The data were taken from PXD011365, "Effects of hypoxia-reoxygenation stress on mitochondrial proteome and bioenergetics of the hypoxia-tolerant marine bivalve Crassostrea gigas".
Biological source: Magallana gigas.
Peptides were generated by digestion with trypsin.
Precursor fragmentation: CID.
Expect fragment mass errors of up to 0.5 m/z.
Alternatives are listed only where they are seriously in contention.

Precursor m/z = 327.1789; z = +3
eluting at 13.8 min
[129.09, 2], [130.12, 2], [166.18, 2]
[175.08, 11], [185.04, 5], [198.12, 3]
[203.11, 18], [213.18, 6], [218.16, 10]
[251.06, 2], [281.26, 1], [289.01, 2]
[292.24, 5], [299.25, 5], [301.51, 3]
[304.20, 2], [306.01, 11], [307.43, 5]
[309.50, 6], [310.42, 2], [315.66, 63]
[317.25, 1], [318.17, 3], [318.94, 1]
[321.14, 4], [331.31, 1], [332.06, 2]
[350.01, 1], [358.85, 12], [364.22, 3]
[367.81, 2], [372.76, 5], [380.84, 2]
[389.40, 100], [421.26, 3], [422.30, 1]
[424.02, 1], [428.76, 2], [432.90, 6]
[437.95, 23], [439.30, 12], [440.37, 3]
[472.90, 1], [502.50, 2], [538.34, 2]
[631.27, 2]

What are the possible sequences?
DSFKGNIAK
Conf.: 99%

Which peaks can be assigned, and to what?
175.08 = a2, 185.04 = b2-H2O, 203.11 = b2, 218.16 = y2, 315.66 = y6²⁺, 389.40 = y7²⁺, 432.90 = y8²⁺, 631.27 = b6-H2O

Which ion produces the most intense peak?
m/z 389.40 is labelled y7²⁺, which refers to the last 7 residues (FKGNIAK), charge 2+.

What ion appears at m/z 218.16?
What appears at m/z 218.16 is y2, namely the last 2 residues (AK), charge 1+.